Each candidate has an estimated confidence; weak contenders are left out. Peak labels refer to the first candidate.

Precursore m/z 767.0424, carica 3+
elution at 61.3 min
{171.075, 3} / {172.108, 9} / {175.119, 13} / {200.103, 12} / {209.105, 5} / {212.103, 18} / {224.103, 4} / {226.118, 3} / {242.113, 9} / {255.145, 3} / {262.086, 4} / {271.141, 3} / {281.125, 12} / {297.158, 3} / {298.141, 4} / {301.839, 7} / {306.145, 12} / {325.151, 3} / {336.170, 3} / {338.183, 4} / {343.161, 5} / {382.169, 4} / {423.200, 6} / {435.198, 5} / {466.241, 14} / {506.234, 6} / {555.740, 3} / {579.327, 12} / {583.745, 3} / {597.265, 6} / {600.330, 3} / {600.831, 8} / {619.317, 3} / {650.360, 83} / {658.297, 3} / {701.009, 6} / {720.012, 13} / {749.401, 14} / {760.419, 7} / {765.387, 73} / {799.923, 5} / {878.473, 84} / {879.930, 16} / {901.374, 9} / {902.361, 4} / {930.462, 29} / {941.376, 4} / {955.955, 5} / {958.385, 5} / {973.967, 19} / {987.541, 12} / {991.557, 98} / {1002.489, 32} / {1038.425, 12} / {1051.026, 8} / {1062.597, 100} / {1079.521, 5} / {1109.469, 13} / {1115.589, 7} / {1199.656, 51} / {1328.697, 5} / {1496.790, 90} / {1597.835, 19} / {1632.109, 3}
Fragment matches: 175.119 = y1 +R | 338.183 = y2 +Y | 466.241 = y3 +Q | 579.327 = y4 +L | 650.360 = y5 +A | 765.387 = y6 +D | 878.473 = y7 +I | 991.557 = y8 +L | 1062.597 = y9 +A | 1199.656 = y10 +H | 600.330 = y10++ | 1328.697 = y11 +E | 1496.790 = y13 +PA | 1597.835 = y14 +T | 200.103 = b3 +AAG | 297.158 = b4 +P | 336.170 = b5-H2O | 423.200 = b6-H2O | 172.108 = a3 | 209.105 = internal HA | 212.103 = internal GPG | 224.103 = internal PGS-H2O | 226.118 = internal AGP | 242.113 = internal PGS | 262.086 = internal TC[Carbamidomethyl] | 298.141 = internal PAE | 343.161 = internal PGST | 435.198 = internal PAEH | 506.234 = internal PAEHA | 619.317 = internal PAEHAL
Best candidate: AAGPGSTC[Carbamidomethyl]TPAEHALIDALQYR
Estimated confidence: 99%
Close rivals: none in contention
Modified residues: carbamidomethylation on C8 | Formula: C98H155N29O33S | Explained intensity: 71% | Protein: TPR domain protein (SMACR_09518, A0A8S8ZQ85) | Location: 110-131 | Order not shown by the fragments: A1-G3, G5-C8, P10-A11

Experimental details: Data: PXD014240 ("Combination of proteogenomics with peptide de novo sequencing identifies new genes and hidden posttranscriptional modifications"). This one is from Sordaria macrospora. Conditions of this sample: strain: R19027 (wild type); genotype: wild type; genome: PRJNA391581; material: mycelium; time: 7 days; medium: BMM liquid medium; method: trypsin digestion, pH 8. Peptides were produced with trypsin as the protease.